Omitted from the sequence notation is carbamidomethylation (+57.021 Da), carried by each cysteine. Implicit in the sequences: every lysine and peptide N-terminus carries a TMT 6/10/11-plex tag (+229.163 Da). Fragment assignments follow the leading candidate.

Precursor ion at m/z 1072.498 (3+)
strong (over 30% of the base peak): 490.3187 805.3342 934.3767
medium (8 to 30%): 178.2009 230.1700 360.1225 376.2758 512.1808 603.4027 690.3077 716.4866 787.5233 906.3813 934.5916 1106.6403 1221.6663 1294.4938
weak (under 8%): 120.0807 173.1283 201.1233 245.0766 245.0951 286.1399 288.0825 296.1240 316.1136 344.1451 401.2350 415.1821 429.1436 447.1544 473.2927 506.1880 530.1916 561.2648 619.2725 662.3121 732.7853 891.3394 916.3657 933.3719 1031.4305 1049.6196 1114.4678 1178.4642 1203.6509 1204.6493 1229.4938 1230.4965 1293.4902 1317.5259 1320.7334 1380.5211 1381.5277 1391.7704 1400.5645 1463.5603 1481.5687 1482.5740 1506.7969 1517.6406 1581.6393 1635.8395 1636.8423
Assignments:
| m/z | ion |
|---|---|
| 376.2758 | y1 +K |
| 490.3187 | y2 +N |
| 603.4027 | y3 +I |
| 716.4866 | y4 +L |
| 787.5233 | y5 +A |
| 934.5916 | y6 +F |
| 1049.6196 | y7 +D |
| 1106.6403 | y8 +G |
| 1221.6663 | y9 +D |
| 1320.7334 | y10 +V |
| 1391.7704 | y11 +A |
| 1506.7969 | y12 +D |
| 1635.8395 | y13 +E |
| 401.2350 | b2 +GN |
| 561.2648 | b3 +C |
| 690.3077 | b4 +E |
| 805.3342 | b5 +D |
| 934.3767 | b6 +E |
| 1031.4305 | b7 +P |
| 1178.4642 | b8 +M(+15.99) |
| 1293.4902 | b9 +D |
| 1380.5211 | b10 +S |
| 1481.5687 | b11 +T |
| 473.2927 | y2-NH3 |
| 1203.6509 | y9-H2O |
| 1204.6493 | y9-NH3 |
| 916.3657 | b6-H2O |
| 1114.4678 | b8-CH4SO |
| 1229.4938 | b9-CH4SO |
| 1463.5603 | b11-H2O |
| 662.3121 | a4 |
| 906.3813 | a6 |
| 173.1283 | int(TV-CO) |
| 201.1233 | int(TV) |
| 245.0766 | int(ED) |
| 245.0951 | int(PM(+15.99)) |
| 286.1399 | int(DAV) |
| 288.0825 | int(DGD) |
| 316.1136 | int(EDA) |
| 344.1451 | int(VED) |
| 360.1225 | int(PM(+15.99)D) |
| 415.1821 | int(VEDA) |
| 447.1544 | int(PM(+15.99)DS) |
| 120.0807 | F immonium |
| 230.1700 | tag ion |
| 1230.4965 | b9-CH4SO iso1 |
| 1294.4938 | b9 iso1 |
| 1381.5277 | b10 iso1 |
| 1482.5740 | b11 iso1 |
| 1636.8423 | y13 iso1 |
Peptide: GNCEDEPM(+15.99)DSTVEDAVDGDFALINK
How sure: 99%
PTMs: oxidation on M8; Formula: C128[13C]8H213N31[15N]2O52S2; Monoisotopic mass: 3214.4688 Da; Share of listed intensity explained: 90%; Species: Mus musculus; Measured neutral mass: 3214.472 Da; Order taken from the database: G1-N2

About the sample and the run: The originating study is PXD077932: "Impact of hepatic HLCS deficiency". The sample is from Mus musculus. The sample: run type: fraction series; material: liver; genotype: Hlcs floxed; time: 24 h fasted; tmt mix: eGFP-injected control and iCre-injected Hlcs liver knockout; fraction: 22. Proteolysis was carried out with trypsin. How were the spectra acquired? On Orbitrap Fusion Lumos, using HCD.